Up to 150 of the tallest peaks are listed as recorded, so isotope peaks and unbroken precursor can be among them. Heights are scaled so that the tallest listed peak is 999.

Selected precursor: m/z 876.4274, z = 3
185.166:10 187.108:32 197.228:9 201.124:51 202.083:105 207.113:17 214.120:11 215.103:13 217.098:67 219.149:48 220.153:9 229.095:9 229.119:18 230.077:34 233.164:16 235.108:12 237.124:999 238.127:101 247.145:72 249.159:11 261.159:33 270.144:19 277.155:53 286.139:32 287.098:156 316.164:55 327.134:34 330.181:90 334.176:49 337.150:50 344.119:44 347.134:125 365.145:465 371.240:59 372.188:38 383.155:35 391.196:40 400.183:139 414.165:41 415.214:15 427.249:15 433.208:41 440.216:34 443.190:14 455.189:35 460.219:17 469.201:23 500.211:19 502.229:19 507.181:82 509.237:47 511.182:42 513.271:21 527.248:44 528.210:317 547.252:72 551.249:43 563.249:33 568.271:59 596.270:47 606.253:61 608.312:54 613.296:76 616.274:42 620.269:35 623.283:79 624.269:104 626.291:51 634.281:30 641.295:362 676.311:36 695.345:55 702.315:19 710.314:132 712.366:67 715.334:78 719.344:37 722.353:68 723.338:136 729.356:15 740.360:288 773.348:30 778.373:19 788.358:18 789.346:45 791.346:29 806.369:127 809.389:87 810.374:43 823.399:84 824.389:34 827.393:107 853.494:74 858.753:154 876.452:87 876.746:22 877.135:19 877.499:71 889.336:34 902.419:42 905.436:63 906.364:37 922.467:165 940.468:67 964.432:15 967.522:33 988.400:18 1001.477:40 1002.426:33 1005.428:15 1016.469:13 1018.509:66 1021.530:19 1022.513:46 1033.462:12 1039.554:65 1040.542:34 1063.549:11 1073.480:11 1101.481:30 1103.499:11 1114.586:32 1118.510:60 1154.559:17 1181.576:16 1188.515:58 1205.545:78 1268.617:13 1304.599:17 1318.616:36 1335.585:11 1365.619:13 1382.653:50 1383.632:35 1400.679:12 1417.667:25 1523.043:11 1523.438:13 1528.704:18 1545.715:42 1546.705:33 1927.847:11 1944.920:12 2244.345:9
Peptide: NSYYLVSLVDNNYINGDIFSVFA
Reliability: confident
Also possible: -
Calculated monoisotopic mass: 2626.2591 Da
Intensity explained: 64%
Bonds covered: 14 of 22
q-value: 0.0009
What each peak is: [(237.124, "y2+"), (202.083, "b2+"), (365.145, "b3+"), (528.210, "b4+"), (641.295, "b5+"), (740.360, "b6+"), (827.393, "b7+"), (940.468, "b8+"), (1039.554, "b9+"), (1154.559, "b10+"), (1268.617, "b11+"), (1382.653, "b12+"), (1545.715, "b13+"), (1944.920, "b17+"), (347.134, "b3-H2O+"), (511.182, "b4-NH3+"), (623.283, "b5-H2O+"), (624.269, "b5-NH3+"), (722.353, "b6-H2O+"), (723.338, "b6-NH3+"), (809.389, "b7-H2O+"), (810.374, "b7-NH3+"), (922.467, "b8-H2O+"), (1021.530, "b9-H2O+"), (1022.513, "b9-NH3+"), (1365.619, "b12-NH3+"), (1528.704, "b13-NH3+"), (1927.847, "b17-NH3+"), (337.150, "a3+"), (500.211, "a4+"), (613.296, "a5+"), (712.366, "a6+"), (187.108, "int VS"), (201.124, "int SL"), (207.113, "int FS-CO"), (215.103, "int VD"), (217.098, "int FS-H2O"), (219.149, "int VF-CO"), (229.095, "int NN"), (229.119, "int DI"), (230.077, "int DN"), (233.164, "int IF-CO"), (235.108, "int FS"), (247.145, "int VF"), (249.159, "int YL-CO"), (261.159, "int IF"), (277.155, "int YL"), (286.139, "int GDI"), (287.098, "int NGD"), (316.164, "int FSV-H2O"), (327.134, "int YY"), (334.176, "int FSV"), (344.119, "int DNN"), (391.196, "int NYI"), (400.183, "int INGD"), (414.165, "int SYY"), (433.208, "int GDIF"), (440.216, "int YYL"), (443.190, "int VDNN"), (507.181, "int DNNY"), (527.248, "int SYYL"), (220.153, "int VF-CO isotope"), (238.127, "y2+ isotope"), (1546.705, "b13+ isotope")]

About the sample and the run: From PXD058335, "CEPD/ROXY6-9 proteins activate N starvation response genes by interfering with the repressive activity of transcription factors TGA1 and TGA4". The biological source of the sample is Arabidopsis thaliana. The sample: strain: Col-0; material: root; treatment: biotin 150 µM, 1 h; extract: streptavidin pull-down of biotinylated proteins. Digestion: trypsin. Data were collected on Q Exactive HF. Where isotope peaks gave a fragment's charge, it was converted to its singly charged m/z.